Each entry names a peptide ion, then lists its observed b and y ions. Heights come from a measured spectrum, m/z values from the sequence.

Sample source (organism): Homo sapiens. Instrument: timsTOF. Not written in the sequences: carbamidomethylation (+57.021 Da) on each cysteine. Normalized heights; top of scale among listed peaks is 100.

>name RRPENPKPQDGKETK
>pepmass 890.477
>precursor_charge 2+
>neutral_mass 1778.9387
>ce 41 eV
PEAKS
313.210=40.6 [b2]
539.305=42.7 [b4]
562.320=100.0 [y5]
805.405=85.5 [y7]
878.495=40.6 [b7]
902.458=21.7 [y8]
1103.607=37.7 [b9]

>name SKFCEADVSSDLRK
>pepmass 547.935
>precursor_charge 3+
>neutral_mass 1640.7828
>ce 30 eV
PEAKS
363.203=50.9 [b3]
402.732=79.5 [y7(2+)]
416.298=50.9 [y3]
512.724=43.5 [b9(2+)]
531.325=30.4 [y4]
618.357=14.9 [y5]
640.301=90.0 [y11(2+)]
652.276=25.5 [b5]
705.389=100.0 [y6]
713.835=43.5 [y12(2+)]
723.313=37.9 [b6]
804.457=42.2 [y7]
838.340=56.5 [b7]
919.484=33.5 [y8]

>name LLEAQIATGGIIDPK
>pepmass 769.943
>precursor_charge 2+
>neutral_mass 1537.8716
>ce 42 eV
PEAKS
244.166=29.9 [y2]
356.218=100.0 [b3]
427.255=34.0 [b4]
472.277=33.5 [y4]
555.314=45.4 [b5]
642.382=39.7 [y6]
668.398=30.9 [b6]
699.404=41.2 [y7]
739.435=11.3 [b7]
800.451=24.7 [y8]
871.488=44.8 [y9]
984.572=12.4 [y10]
1067.609=12.9 [b11]
1112.631=26.3 [y11]
1295.721=33.5 [b13]
1312.711=41.2 [y13]

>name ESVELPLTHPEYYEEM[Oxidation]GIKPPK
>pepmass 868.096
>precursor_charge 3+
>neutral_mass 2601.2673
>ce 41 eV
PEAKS
244.166=100.0 [y2]
316.150=57.4 [b3]
341.218=36.4 [y3]
445.193=42.0 [b4]
558.277=51.9 [b5]
639.419=25.9 [y6]
655.330=27.8 [b6]
786.454=48.8 [y7]
798.884=80.2 [y13(2+)]
867.414=35.8 [y14(2+)]
915.497=21.0 [y8]
917.938=49.4 [y15(2+)]
974.480=69.8 [y16(2+)]
1023.006=59.9 [y17(2+)]
1044.539=21.0 [y9]
1079.548=30.9 [y18(2+)]
1144.069=50.0 [y19(2+)]
1193.604=54.9 [y20(2+)]
1237.120=14.2 [y21(2+)]

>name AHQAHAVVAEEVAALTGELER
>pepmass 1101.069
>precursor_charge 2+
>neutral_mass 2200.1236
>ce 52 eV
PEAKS
408.199=43.2 [b4]
545.258=51.1 [b5]
603.310=100.0 [y5]
616.295=34.5 [b6]
704.357=15.1 [y6]
715.363=74.8 [b7]
814.432=74.1 [b8]
888.479=61.1 [y8]
1058.584=50.3 [y10]
1316.669=56.8 [y12]
1387.706=65.5 [y13]

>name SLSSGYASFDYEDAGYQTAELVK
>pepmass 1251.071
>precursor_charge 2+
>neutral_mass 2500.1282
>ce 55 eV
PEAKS
660.393=56.3 [y6]
666.309=26.2 [b7]
753.341=52.4 [b8]
788.451=100.0 [y7]
900.410=59.2 [b9]
1008.536=63.1 [y9]
1079.573=50.5 [y10]
1178.500=68.9 [b11]
1194.600=54.3 [y11]
1486.706=41.7 [y13]

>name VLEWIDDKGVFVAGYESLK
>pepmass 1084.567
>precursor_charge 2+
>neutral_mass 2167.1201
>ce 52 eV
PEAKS
342.202=49.5 [b3]
347.229=100.0 [y3]
528.282=80.4 [b4]
767.393=42.3 [y7]
871.420=70.1 [b7]
1056.536=59.8 [b9]
1527.769=36.1 [y14]

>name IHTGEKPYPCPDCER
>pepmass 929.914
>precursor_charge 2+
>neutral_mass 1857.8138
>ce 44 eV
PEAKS
251.150=100.0 [b2]
464.192=52.0 [y3]
538.262=79.2 [b5]
926.473=26.0 [b8]
1193.471=92.2 [y9]

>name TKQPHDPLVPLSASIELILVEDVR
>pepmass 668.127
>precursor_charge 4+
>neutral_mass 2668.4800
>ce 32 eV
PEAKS
274.187=50.3 [y2]
389.214=58.1 [y3]
478.792=53.3 [y8(2+)]
508.780=84.4 [b9(2+)]
518.257=32.9 [y4]
592.320=37.1 [b5]
613.848=89.2 [b11(2+)]
617.325=36.5 [y5]
657.364=47.9 [b12(2+)]
692.883=32.9 [b13(2+)]
707.347=25.8 [b6]
722.406=64.6 [y13(2+)]
730.409=79.6 [y6]
736.399=56.3 [b14(2+)]
778.948=56.3 [y14(2+)]
792.941=100.0 [b15(2+)]
827.475=11.4 [y15(2+)]
843.493=49.7 [y7]
857.462=53.3 [b16(2+)]
914.004=14.4 [b17(2+)]
917.484=16.2 [b8]
956.578=25.1 [y8]
1016.552=38.9 [b9]
1085.620=49.1 [y9]
1226.689=44.3 [b11]

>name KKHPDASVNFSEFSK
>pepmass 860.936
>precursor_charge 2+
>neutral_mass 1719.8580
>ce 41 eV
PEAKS
381.213=55.7 [y3]
394.256=46.4 [b3]
491.309=35.7 [b4]
677.373=31.4 [b6]
744.356=26.4 [y6]
863.473=100.0 [b8]
1044.500=80.0 [y9]
1327.616=27.9 [y12]

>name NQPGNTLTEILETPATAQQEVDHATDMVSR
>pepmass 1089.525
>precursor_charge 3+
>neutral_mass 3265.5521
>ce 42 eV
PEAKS
243.109=87.4 [b2]
492.260=67.8 [y4]
511.226=86.2 [b5]
607.287=33.3 [y5]
612.274=42.5 [b6]
694.317=88.5 [y12(2+)]
708.334=59.8 [y6]
725.358=57.5 [b7]
779.372=57.5 [y7]
826.405=36.8 [b8]
844.389=100.0 [y15(2+)]
928.434=51.7 [y17(2+)]
955.448=25.3 [b9]
978.958=66.7 [y18(2+)]
1043.479=65.5 [y19(2+)]
1068.532=48.3 [b10]
1100.021=29.9 [y20(2+)]
1130.526=48.3 [y10]
1156.563=91.9 [y21(2+)]
1181.616=50.6 [b11]
1310.659=27.6 [b12]
1512.733=91.9 [y28(2+)]